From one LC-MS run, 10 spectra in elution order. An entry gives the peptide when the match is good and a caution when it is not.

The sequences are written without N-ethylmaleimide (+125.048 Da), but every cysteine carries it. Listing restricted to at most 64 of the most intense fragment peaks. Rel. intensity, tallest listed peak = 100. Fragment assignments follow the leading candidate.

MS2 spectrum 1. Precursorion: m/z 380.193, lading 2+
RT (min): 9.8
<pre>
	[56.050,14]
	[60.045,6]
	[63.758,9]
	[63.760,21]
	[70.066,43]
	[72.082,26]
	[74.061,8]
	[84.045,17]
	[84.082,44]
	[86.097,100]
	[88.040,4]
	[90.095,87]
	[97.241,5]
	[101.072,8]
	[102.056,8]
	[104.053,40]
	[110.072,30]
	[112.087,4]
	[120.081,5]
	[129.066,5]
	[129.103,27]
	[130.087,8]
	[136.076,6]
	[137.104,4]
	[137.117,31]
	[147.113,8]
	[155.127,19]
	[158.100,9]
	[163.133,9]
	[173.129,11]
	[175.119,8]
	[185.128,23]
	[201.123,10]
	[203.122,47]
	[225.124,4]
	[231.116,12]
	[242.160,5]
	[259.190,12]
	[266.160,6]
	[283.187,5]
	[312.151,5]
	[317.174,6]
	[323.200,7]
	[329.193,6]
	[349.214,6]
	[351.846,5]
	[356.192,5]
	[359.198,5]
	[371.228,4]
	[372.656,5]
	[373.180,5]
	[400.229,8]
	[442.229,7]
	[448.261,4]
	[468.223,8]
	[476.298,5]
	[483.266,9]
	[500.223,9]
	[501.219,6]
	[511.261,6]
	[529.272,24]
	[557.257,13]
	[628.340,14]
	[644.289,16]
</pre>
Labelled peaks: 60.05 imm. S, 72.08 imm. V, 84.05 imm. E-H2O, 102.06 imm. E, 104.05 imm. M, 137.12 y1-H2O, 155.13 y1, 203.12 a2, 231.12 b2, 242.16 y2, 329.19 y3, 400.23 y4, 500.22 b5-H2O, 511.26 y5-H2O, 529.27 y5, 628.34 y6
Potential peptides:
1. MVEASSK[Label:13C(6)15N(2)] (probable)
Modified residues: a heavy SILAC label on K7

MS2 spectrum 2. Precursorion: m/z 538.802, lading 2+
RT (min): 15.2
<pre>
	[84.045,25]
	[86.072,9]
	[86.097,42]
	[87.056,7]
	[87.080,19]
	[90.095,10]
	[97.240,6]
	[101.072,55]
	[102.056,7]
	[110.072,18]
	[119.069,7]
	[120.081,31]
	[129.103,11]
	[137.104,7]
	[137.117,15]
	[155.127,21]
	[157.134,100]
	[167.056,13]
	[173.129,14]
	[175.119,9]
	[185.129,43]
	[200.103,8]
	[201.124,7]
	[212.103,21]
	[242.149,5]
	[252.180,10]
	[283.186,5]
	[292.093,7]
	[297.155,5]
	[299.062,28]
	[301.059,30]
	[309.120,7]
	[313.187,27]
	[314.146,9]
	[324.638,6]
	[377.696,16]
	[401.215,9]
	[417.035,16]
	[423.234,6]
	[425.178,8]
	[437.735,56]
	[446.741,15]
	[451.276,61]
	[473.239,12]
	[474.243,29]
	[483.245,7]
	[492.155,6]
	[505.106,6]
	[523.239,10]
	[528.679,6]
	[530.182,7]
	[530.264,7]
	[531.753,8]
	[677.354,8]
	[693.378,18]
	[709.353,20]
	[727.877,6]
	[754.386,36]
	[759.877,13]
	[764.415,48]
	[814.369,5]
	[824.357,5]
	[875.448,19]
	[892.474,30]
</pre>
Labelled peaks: 84.05 imm. Q-NH3, 86.10 imm. L/I, 87.06 imm. N, 101.07 imm. Q, 137.12 y1-H2O, 155.13 y1, 157.13 a2, 185.13 b2, 283.19 y2, 297.16 internal-QPA, 313.19 b3, 314.15 internal-QAN, 446.74 y8²⁺, 451.28 y4, 693.38 y6, 764.42 y7, 875.45 y8-NH3, 892.47 y8
Potential peptides:
1. AIQANQPAQK[Label:13C(6)15N(2)] (confident)
Modified residues: a heavy SILAC label on K10

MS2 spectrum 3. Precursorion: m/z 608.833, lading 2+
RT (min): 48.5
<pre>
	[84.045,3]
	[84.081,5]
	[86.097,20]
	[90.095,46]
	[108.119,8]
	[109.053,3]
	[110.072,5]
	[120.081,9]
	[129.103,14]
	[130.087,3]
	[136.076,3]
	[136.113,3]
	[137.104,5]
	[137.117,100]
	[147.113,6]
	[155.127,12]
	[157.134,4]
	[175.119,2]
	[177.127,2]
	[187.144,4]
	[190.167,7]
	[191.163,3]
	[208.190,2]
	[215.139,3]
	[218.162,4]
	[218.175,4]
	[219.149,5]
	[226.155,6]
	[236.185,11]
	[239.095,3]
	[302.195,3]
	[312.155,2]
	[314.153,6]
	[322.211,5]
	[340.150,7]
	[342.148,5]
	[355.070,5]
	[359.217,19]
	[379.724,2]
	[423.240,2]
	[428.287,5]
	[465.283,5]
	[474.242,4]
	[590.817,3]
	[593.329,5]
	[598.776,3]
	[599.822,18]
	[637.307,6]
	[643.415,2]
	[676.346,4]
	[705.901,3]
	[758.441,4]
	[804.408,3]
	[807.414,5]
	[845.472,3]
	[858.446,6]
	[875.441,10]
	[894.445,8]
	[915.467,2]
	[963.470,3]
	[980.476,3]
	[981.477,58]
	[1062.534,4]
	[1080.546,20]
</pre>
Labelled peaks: 86.10 imm. L/I, 120.08 imm. F, 136.08 imm. Y, 137.12 y1-H2O, 155.13 y1, 208.19 a2, 218.18 b2-H2O, 236.19 b2, 302.20 y2, 359.22 y3, 474.24 y4, 599.82 p-H2O²⁺, 637.31 y5, 807.41 y7, 858.45 b8, 894.45 y8, 915.47 b9, 963.47 y9-H2O, 981.48 y9, 1062.53 b10, 1080.55 y10
Potential peptides:
1. K[Label:13C(6)15N(2)]VSSGIYDGFK[Label:13C(6)15N(2)] (confident)
Modified residues: a heavy SILAC label on K1 and a heavy SILAC label on K11

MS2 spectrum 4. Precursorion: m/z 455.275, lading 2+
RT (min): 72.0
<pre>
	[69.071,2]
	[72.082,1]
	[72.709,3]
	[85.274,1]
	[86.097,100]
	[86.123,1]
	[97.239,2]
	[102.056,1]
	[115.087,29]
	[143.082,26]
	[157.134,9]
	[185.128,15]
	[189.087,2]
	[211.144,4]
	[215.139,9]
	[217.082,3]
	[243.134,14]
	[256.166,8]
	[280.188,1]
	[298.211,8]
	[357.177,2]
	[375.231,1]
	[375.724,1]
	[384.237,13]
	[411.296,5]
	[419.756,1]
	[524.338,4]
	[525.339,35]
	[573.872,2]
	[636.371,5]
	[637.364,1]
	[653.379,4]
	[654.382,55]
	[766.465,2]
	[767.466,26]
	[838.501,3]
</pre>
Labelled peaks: 86.10 imm. L/I, 102.06 imm. E, 115.09 a2, 143.08 b2, 185.13 y1, 215.14 internal-IE-CO, 243.13 internal-IE, 256.17 b3, 298.21 y2, 357.18 internal-IEN, 375.23 y6-H2O²⁺, 375.72 y6-NH3²⁺, 384.24 y6²⁺, 411.30 y3, 419.76 y7²⁺, 525.34 y4, 636.37 y5-H2O, 654.38 y5, 767.47 y6, 838.50 y7
Potential peptides:
1. AAIENILR[Label:13C(6)15N(4)] (confident)
Modified residues: a heavy SILAC label on R8

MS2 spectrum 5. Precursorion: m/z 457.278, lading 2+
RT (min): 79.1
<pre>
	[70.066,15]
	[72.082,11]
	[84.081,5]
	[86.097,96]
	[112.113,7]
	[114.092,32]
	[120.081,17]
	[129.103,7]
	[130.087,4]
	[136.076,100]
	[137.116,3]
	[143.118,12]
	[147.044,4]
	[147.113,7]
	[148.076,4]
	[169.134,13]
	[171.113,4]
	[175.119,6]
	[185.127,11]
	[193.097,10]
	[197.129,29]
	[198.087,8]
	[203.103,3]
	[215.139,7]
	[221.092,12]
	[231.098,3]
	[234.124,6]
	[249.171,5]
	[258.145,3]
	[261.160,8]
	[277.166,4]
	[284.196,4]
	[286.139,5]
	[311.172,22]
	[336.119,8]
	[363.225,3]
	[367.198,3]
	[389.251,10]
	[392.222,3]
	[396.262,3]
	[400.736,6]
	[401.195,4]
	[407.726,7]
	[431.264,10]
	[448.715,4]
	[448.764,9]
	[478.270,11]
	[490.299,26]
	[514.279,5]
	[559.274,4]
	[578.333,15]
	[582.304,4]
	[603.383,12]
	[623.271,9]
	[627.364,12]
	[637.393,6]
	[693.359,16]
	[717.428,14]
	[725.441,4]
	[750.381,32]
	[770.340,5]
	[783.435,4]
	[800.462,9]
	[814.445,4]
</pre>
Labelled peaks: no assignments
Potential peptides: no reliable match

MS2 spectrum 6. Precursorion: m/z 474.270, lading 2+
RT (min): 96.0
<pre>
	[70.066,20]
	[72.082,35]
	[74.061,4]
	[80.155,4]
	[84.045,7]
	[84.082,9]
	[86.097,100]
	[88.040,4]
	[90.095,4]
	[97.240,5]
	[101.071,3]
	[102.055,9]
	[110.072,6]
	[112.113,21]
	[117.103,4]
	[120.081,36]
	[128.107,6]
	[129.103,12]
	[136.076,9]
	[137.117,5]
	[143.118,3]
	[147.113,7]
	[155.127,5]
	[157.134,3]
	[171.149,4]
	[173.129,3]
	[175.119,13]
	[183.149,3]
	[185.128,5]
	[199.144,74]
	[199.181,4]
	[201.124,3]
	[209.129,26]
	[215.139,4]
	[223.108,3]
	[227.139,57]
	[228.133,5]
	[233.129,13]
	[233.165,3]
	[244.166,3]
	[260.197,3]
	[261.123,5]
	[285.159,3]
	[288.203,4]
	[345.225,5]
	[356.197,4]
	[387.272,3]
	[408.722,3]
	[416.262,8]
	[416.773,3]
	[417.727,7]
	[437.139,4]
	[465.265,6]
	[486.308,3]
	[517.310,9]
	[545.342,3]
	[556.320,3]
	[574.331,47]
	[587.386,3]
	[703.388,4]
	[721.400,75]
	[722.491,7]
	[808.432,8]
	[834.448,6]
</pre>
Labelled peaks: 74.06 imm. T, 86.10 imm. L/I, 112.11 a1, 120.08 imm. F, 175.12 y1, 199.14 a2, 209.13 b2-H2O, 227.14 b2, 288.20 y2, 345.23 y3, 356.20 b3-H2O, 416.26 y4, 465.27 p-H2O²⁺, 517.31 y5, 556.32 y6-H2O, 574.33 y6, 703.39 y7-H2O, 721.40 y7, 808.43 y8
Potential peptides:
1. [Delta:H(2)C(2)]-ISFGTAGLR (likely)

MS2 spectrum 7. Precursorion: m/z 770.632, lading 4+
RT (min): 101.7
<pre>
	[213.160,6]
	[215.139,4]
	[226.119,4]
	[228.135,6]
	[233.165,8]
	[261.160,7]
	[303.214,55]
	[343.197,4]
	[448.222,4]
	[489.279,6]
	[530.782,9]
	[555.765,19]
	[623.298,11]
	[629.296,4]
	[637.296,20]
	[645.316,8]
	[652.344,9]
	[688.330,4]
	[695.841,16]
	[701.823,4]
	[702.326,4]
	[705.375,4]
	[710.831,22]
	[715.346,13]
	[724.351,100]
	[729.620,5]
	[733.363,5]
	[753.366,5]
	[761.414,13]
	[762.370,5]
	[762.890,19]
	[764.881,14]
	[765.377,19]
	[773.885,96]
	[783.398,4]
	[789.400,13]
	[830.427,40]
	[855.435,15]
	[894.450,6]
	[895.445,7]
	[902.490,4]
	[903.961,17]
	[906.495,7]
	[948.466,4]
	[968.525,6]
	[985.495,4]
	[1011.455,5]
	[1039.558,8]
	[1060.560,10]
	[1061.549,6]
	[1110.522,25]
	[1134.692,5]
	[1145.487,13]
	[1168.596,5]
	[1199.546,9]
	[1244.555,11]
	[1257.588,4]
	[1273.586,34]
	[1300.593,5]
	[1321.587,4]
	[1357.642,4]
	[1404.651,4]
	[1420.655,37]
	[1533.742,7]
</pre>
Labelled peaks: 213.16 b2, 215.14 internal-TL, 233.17 internal-FI-CO, 261.16 internal-FI, 303.21 y2, 489.28 y4, 530.78 y9²⁺, 555.77 b9²⁺, 637.30 b10²⁺, 645.32 y11²⁺, 652.34 y5, 695.84 y12²⁺, 701.82 b11-H2O²⁺, 702.33 b11-H2O²⁺ M+1, 710.83 b11²⁺, 715.35 y13-H2O²⁺, 724.35 y13²⁺, 764.88 y14-H2O²⁺, 765.38 y14-NH3²⁺, 773.89 y14²⁺, 789.40 y6, 830.43 y15²⁺, 894.45 b7, 895.45 y16-NH3²⁺, 902.49 y7, 903.96 y16²⁺, 985.50 y17²⁺, 1060.56 y9, 1110.52 b9, 1273.59 b10, 1420.66 b11, 1533.74 b12
Potential peptides:
1. VLW[Dioxidation]HPTQTDYFIVGTNDGTLHYADKR (likely)

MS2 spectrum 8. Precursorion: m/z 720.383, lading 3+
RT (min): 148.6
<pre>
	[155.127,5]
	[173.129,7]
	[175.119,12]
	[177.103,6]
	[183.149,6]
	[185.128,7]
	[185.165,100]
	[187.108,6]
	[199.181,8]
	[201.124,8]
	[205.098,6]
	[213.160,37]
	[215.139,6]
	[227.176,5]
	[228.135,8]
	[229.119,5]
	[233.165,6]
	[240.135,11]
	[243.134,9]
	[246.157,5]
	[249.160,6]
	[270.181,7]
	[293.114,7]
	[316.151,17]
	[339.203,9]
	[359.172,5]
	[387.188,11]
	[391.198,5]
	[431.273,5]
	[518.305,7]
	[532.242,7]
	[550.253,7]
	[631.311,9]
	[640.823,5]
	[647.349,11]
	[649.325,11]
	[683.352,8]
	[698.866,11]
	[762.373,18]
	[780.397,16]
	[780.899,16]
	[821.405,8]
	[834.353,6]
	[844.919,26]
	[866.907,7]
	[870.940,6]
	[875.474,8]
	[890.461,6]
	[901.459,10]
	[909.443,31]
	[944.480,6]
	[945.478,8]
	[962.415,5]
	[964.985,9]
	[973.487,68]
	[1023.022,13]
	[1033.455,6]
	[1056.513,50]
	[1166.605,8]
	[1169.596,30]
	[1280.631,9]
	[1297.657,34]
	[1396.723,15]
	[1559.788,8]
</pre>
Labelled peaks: 173.13 internal-SI-CO, 175.12 y1, 185.17 a2, 201.12 internal-SI, 213.16 b2, 215.14 internal-IE-CO, 228.14 internal-VQ, 243.13 internal-IE, 246.16 y2, 270.18 b3, 293.11 internal-EY, 339.20 b4-H2O, 387.19 internal-GSIE, 391.20 internal-YVQ, 431.27 y4, 518.31 y5, 640.82 y11-NH3²⁺, 647.35 y6, 649.33 y11²⁺, 698.87 y12²⁺, 762.37 y7, 780.40 y13²⁺, 780.90 y13²⁺ M+1, 844.92 y14²⁺, 901.46 y15²⁺, 909.44 y8, 973.49 y17²⁺, 1023.02 y18²⁺, 1056.51 y9, 1169.60 y10, 1280.63 y11-NH3, 1297.66 y11, 1559.79 y13
Potential peptides:
1. IVGSIEYVQLFFDESGKAR via the M+1 peak (confident)
Modified residues: none

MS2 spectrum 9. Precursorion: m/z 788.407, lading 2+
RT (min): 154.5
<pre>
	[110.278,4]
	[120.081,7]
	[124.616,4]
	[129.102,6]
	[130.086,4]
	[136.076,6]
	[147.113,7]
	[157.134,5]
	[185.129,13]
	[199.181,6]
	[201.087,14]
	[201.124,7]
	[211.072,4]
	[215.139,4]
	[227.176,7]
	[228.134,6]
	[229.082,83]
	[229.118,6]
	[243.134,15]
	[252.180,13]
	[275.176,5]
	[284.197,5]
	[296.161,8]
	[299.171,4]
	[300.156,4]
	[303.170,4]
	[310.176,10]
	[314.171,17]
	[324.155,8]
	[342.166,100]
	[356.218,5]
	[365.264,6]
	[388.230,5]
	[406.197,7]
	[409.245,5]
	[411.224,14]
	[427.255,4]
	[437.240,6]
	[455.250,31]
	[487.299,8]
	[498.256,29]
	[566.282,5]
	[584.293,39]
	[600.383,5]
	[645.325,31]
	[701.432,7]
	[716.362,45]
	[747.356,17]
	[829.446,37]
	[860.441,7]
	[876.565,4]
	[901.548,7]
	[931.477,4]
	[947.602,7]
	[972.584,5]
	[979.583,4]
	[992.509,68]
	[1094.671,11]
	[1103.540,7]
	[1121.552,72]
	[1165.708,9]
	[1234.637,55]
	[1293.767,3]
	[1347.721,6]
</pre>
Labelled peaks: 120.08 imm. F, 129.10 y1-H2O, 130.09 y1-NH3, 136.08 imm. Y, 147.11 y1, 157.13 internal-LA-CO, 185.13 internal-LA, 199.18 internal-IL-CO, 201.09 a2, 201.12 internal-DI-CO, 211.07 b2-H2O, 215.14 internal-LE-CO, 227.18 internal-IL, 229.08 b2, 229.12 internal-DI, 243.13 internal-LE, 310.18 y2, 314.17 a3, 324.16 b3-H2O, 342.17 b3, 356.22 internal-ILE, 406.20 internal-LEY, 411.22 y3, 427.26 a4, 437.24 b4-H2O, 455.25 b4, 498.26 y4, 566.28 b5-H2O, 584.29 b5, 645.33 y5, 716.36 y6, 747.36 b6, 829.45 y7, 860.44 b7, 931.48 b8, 992.51 y8, 1103.54 y9-H2O, 1121.55 y9, 1234.64 y10, 1347.72 y11
Potential peptides:
1. [Acetyl]-ADILEYLAFSTYK (probable)
Modified residues: acetylation on the N-terminus

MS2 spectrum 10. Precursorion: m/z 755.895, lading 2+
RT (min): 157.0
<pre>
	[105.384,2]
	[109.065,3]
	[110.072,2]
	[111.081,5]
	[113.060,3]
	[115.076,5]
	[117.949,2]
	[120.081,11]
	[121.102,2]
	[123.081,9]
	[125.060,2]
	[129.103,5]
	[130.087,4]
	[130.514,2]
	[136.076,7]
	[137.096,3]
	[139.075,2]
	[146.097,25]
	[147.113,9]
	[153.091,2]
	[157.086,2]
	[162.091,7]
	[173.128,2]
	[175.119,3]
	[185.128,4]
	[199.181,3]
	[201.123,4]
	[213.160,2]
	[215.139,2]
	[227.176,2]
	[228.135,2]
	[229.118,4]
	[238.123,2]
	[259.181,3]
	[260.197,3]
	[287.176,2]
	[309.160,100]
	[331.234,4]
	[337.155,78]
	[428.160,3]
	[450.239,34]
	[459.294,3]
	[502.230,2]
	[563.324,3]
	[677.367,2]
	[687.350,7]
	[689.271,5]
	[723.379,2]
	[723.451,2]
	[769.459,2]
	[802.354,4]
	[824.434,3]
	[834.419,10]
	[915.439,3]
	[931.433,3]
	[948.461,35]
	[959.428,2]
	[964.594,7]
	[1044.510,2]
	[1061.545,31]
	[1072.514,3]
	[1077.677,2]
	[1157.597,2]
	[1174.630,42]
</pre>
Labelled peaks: 120.08 imm. F, 129.10 y1-H2O, 130.09 y1-NH3, 136.08 imm. Y, 147.11 y1, 162.09 a1, 185.13 internal-AI, 199.18 internal-LI-CO, 227.18 internal-LI, 228.14 internal-IN, 260.20 y2, 309.16 a2, 331.23 y3, 337.16 b2, 428.16 internal-CQA, 450.24 b3, 459.29 y4, 563.32 b4, 677.37 b5, 687.35 y5, 824.43 b6, 834.42 y6, 931.43 y7-NH3, 948.46 y7, 1044.51 y8-NH3, 1061.55 y8, 1157.60 y9-NH3, 1174.63 y9
Potential peptides:
1. [Delta:H(2)C(2)]-YFLINFCQAIK (likely)

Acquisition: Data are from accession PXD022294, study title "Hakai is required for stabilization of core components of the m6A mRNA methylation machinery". The sample analysed here came from Drosophila melanogaster. Sample details: strain: S2R+; material: cells; silac mix: Hakai knockdown (heavy) vs lacZ control knockdown (light), forward. Proteolytic enzyme: trypsin. The measurements used Q Exactive Plus as the mass spectrometer and HCD for fragmentation.